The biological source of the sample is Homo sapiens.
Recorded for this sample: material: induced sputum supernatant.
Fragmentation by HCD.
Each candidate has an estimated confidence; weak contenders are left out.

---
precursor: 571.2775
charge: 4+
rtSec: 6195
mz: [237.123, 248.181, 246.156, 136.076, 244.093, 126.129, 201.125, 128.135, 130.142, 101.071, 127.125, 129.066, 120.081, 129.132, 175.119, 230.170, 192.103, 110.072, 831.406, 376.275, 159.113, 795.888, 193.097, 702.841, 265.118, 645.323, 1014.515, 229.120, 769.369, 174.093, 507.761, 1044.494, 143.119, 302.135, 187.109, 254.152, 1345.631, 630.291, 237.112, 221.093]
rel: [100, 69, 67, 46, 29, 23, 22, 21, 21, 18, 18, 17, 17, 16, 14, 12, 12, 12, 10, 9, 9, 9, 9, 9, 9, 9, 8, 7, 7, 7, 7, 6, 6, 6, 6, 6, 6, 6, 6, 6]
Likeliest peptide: TYGADLASVDFQHASEDARKT
Conf.: 0.90
Modifications: none
Theoretical neutral mass: 2281.0611 Da
Share of listed intensity explained: 36%
Backbone bonds with an ion: 6 of 20
Protein's organism: Homo sapiens
Observed mass: 2281.081 Da
Order not fixed by the main ion series: T1-Y2, G3-L6, S8-V9, F11-Q12, H13-T21
Fragment annotation:
- 101.071: Q immonium
- 110.072: H immonium
- 120.081: F immonium
- 136.076: Y immonium
- 237.123: a2
- 265.118: b2
- 507.761: y9++
- 645.323: y11++
- 702.841: y12++
- 795.888: y14++
- 831.406: y15++
- 1014.515: y9